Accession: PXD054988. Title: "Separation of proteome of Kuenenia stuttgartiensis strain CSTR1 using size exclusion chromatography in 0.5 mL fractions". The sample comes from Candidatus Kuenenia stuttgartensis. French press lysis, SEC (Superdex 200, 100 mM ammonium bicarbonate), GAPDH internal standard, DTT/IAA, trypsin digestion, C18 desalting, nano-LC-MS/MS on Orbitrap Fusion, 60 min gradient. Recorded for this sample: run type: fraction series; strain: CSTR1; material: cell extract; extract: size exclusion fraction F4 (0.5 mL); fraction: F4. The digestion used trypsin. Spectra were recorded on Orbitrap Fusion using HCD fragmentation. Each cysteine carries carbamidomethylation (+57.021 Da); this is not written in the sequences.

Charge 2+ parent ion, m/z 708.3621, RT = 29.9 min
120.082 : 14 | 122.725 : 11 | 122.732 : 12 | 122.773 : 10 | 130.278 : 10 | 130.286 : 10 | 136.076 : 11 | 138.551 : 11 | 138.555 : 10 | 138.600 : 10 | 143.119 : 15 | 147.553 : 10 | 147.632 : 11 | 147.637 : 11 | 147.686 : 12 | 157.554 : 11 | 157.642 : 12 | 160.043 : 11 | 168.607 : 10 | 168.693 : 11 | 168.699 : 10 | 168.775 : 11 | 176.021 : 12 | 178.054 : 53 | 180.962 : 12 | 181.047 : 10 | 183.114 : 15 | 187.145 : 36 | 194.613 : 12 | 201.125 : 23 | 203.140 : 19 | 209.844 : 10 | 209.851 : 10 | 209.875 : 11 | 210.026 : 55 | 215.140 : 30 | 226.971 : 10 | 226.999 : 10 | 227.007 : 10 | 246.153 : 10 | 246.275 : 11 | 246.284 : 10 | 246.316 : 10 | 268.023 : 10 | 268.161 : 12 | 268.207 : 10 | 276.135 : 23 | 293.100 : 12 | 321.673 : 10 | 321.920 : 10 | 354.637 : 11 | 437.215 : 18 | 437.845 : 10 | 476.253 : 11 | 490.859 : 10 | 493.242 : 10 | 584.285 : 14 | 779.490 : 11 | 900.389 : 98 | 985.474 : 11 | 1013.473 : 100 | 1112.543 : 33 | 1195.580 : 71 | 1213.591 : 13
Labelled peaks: 203.140 is y2 | 437.215 is b4 | 584.285 is b5 | 900.389 is b9 | 1013.473 is b10 | 1112.543 is b11 | 1213.591 is b12 | 1195.580 is b12-H2O | 201.125 is a2 | 985.474 is a10 | 120.082 is Imm-F
Best candidate: DIAHFGSGDIVTIA, probable, 90%
Mass error: +0.3 ppm; Explained intensity: 37%; Backbone bonds with an ion: 6 of 13; Protein: Large ribosomal subunit protein uL15 (rplO, Q1Q158); Residues: 81-94; Species: Kuenenia stuttgartiensis; Observed mass: 1414.710 Da